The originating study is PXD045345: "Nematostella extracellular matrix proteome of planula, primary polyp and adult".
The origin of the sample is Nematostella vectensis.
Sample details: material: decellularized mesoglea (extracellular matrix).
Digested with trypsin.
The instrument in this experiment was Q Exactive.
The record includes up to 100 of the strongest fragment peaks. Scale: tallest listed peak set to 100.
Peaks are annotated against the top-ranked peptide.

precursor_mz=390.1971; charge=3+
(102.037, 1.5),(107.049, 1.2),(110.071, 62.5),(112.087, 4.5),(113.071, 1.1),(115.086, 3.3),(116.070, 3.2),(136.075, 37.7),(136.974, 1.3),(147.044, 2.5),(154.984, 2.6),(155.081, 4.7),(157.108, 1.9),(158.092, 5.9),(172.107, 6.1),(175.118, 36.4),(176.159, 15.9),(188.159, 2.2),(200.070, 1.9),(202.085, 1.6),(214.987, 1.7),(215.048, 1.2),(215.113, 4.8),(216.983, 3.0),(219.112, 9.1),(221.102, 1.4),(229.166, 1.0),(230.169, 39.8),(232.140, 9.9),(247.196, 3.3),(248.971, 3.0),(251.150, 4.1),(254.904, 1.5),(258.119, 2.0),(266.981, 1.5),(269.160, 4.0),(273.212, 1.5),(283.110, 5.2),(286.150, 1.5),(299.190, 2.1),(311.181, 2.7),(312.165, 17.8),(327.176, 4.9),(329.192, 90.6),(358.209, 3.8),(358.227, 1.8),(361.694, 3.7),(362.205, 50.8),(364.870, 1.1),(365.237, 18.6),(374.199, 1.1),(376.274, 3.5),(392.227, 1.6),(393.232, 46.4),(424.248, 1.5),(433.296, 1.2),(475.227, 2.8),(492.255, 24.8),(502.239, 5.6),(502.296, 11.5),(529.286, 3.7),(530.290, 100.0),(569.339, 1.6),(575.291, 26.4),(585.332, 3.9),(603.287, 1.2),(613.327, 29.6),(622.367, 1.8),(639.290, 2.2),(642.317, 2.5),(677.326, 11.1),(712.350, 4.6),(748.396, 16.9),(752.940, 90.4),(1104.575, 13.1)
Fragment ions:
110.071	imm(H)
112.087	imm(R-17)
136.075	imm(Y)
155.081	internal PG
157.108	y1-18
158.092	y1-17
175.118	y1
215.113	y2-17
230.169	tag ion
232.140	y2
311.181	y3-18
312.165	y3-17
329.192	y3
365.237	a1
393.232	b1
475.227	y4-17
492.255	y4
502.296	a2
530.290	b2
575.291	y5-64
613.327	b3-64
639.290	y5
677.326	b3
712.350	y6-64
Candidate: (+229.16)-YHM(+15.99)YPGR 99%
Molecular formula: C50[13C]4H78N13[15N]O13S
Calculated mass: 1167.5698 Da
Mass error: -0.3 ppm
Species: Nematostella vectensis
Neutral mass: 1167.569 Da